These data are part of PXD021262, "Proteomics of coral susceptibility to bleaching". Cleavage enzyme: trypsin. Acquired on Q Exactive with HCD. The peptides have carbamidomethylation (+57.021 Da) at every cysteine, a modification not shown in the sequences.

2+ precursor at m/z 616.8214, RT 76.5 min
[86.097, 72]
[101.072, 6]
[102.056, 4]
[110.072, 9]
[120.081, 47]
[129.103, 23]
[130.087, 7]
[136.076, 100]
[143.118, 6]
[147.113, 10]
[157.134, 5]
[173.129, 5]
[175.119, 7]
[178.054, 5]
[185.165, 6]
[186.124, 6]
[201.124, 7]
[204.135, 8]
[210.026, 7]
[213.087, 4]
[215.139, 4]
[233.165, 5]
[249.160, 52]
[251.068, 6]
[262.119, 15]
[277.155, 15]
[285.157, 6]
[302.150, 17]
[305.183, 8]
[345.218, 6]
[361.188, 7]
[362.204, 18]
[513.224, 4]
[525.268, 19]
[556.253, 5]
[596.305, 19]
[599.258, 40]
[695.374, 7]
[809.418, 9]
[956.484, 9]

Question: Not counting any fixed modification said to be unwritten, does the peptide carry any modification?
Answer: Modifications to report: none.

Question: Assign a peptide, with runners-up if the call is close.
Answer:
* YIFNVAYGTGK	0.99

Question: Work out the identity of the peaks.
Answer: imm(L/I) = 86.097, imm(F) = 120.081, y1-H2O = 129.103, y1-NH3 = 130.087, imm(Y) = 136.076, y1 = 147.113, y2-H2O = 186.124, y2 = 204.135, a2 = 249.160, int(FN) = 262.119, b2 = 277.155, int(NVA) = 285.157, y3 = 305.183, int(FNV) = 361.188, y4 = 362.204, y5 = 525.268, y6 = 596.305, y7 = 695.374, y8 = 809.418, y9 = 956.484